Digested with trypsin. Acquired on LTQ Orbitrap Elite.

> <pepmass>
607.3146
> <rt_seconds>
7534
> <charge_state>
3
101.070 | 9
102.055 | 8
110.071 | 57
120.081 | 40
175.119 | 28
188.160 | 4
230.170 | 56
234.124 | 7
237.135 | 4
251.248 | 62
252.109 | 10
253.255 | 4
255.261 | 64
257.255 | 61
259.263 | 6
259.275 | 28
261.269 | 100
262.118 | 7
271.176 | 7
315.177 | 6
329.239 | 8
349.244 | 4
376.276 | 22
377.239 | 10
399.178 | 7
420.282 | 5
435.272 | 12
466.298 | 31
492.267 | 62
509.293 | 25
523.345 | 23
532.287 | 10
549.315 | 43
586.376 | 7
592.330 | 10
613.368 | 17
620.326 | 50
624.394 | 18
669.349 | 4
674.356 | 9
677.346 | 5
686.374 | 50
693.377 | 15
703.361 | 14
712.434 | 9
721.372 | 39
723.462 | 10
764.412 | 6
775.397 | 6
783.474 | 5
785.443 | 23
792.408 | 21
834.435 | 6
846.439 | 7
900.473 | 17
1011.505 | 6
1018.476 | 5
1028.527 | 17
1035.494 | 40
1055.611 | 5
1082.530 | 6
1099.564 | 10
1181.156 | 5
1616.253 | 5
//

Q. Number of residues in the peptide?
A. It contains 13 residues.

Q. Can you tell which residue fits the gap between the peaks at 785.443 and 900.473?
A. The difference is 115.030, which corresponds to aspartate (D), residue mass 115.027.

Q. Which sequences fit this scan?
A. {"[TMT6plex]-FDQTAQDVHNFIR": 0.99}

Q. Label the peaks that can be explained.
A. 101.070 -> imm. Q, 110.071 -> imm. H, 120.081 -> imm. F, 175.119 -> y1, 230.170 -> whole tag, 234.124 -> int(NF-CO), 237.135 -> int(VH), 252.109 -> int(HN), 262.118 -> int(NF), 271.176 -> y2-NH3, 349.244 -> a1, 377.239 -> b1, 399.178 -> int(HNF), 435.272 -> y3, 492.267 -> b2, 532.287 -> y4-NH3, 549.315 -> y4, 592.330 -> a3, 620.326 -> b3, 669.349 -> y5-NH3, 686.374 -> y5, 693.377 -> a4, 703.361 -> b4-H2O, 721.372 -> b4, 764.412 -> a5, 785.443 -> y6, 792.408 -> b5, 900.473 -> y7, 1011.505 -> y8-NH3, 1018.476 -> b7-NH3, 1028.527 -> y8, 1035.494 -> b7, 1082.530 -> y9-NH3, 1099.564 -> y9

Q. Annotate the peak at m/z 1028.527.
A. At m/z 1028.527 the ion is y8, which denotes the last 8 residues (QDVHNFIR), charge 1+.

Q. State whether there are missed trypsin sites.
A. Zero.

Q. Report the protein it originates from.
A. Formyltetrahydrofolate dehydrogenase (MGAL_10B092201A, A0A8B6EX80), residues 234 to 246.